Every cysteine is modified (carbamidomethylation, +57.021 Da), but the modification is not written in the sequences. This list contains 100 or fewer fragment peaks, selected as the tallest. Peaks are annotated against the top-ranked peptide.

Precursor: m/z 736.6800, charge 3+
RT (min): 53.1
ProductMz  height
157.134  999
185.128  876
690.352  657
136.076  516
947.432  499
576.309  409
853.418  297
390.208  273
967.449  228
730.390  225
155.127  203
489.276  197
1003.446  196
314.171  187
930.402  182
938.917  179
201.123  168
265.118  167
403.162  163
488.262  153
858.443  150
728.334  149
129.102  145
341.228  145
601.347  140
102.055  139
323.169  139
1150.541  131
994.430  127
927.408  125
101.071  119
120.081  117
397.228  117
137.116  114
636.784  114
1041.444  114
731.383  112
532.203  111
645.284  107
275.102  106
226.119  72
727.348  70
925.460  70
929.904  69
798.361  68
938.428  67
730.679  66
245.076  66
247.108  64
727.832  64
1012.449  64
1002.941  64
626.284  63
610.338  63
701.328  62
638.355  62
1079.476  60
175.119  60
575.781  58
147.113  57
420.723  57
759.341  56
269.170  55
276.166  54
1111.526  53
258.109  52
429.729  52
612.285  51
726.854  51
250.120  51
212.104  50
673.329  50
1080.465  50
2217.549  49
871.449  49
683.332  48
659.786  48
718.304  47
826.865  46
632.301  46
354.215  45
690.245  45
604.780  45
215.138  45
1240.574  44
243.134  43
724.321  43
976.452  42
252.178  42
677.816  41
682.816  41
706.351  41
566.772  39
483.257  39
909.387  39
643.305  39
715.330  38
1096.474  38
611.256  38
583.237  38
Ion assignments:
101.07: imm Q
102.06: imm E
136.08: imm Y
157.13: a2
175.12: y1
185.13: b2
215.14: int IE-CO
226.12: int PQ
243.13: int IE
245.08: int DE
276.17: y2
314.17: b3
354.22: int PQK
390.21: y3
483.26: int EPQK
489.28: y4
576.31: y5
673.33: y6-NH3
677.82: b12²⁺
683.33: int PQKEEA
690.35: y6
759.34: b13²⁺
853.42: y7
925.46: b8
938.43: y16-H2O²⁺
938.92: y16-NH3²⁺
947.43: y16²⁺
1002.94: y17-H2O²⁺
1003.45: y17-NH3²⁺
1079.48: y9-NH3
1111.53: b10
1240.57: b11
Plausible peptides: {"AIEPQKEEADENYNSVNTR picked at isotope +1": "90%"}
Modified residues: none
Formula: C91H143N27O37
Theoretical neutral mass: 2206.0138 Da
Source protein: Syntaxin-4 (STX4, Q12846)
Residues: 103-121
Species: Homo sapiens
Residues whose order the peaks leave open: A1-I2, P4-E8, A9-D10

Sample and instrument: Sample: Homo sapiens. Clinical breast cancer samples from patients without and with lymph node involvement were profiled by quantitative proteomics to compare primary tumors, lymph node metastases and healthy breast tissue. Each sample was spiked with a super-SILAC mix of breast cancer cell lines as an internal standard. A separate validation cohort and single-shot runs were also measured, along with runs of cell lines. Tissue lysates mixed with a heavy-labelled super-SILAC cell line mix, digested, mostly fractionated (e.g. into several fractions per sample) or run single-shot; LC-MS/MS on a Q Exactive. Digestion: trypsin. The data were collected using HCD fragmentation.